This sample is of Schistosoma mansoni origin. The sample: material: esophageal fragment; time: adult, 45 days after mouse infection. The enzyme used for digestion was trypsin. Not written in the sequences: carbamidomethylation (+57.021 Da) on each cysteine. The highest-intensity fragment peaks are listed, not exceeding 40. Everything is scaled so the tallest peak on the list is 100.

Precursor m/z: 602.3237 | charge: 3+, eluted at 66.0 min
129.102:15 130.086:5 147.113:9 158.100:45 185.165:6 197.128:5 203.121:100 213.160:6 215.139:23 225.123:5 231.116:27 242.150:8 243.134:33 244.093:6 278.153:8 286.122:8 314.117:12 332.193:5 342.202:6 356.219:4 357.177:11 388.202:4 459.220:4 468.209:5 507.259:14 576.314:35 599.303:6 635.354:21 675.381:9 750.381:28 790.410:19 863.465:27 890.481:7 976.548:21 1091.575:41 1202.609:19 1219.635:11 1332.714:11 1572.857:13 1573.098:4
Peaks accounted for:
y1+ 147.113
y2+ 278.153
y4+ 507.259
y5+ 635.354
y6+ 750.381
y7+ 863.465
y8+ 976.548
y9+ 1091.575
y10+ 1219.635
y11+ 1332.714
b2+ 231.116
y1-H2O+ 129.102
y1-NH3+ 130.086
y3-H2O+ 388.202
y10-NH3+ 1202.609
a2+ 203.121
int(VL-CO) 185.165
int(VL) 213.160
int(LE-CO) 215.139
int(LE-H2O) 225.123
int(LQ) 242.150
int(LE) 243.134
int(QD) 244.093
int(VLE) 342.202
int(LEL) 356.219
int(LQD) 357.177
Top candidate: MVLELQDLLDKTQMK
Conf.: confident
PTMs: none; Calculated monoisotopic mass: 1803.9474 Da; Error: +1.0 ppm